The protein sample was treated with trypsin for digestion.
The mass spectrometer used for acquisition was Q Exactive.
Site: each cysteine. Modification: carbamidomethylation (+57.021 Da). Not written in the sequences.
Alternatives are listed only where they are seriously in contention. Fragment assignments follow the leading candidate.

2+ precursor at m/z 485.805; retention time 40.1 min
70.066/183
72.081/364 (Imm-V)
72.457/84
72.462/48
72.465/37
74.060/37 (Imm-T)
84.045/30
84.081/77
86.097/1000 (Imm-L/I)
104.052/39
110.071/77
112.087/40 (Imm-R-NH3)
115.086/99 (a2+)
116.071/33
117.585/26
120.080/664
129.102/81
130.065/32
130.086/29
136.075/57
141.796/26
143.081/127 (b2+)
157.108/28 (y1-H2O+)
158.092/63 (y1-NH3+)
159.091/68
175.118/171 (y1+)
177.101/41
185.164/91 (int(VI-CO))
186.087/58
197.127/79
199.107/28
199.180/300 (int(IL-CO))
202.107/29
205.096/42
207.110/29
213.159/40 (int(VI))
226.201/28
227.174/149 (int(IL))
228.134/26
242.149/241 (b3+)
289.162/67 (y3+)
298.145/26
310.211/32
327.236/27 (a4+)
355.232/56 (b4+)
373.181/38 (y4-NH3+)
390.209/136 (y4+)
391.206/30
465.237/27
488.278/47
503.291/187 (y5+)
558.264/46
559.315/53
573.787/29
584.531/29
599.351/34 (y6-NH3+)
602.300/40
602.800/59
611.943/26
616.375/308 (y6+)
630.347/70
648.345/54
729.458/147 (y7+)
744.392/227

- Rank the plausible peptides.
  1) AAVILITGGR [99%]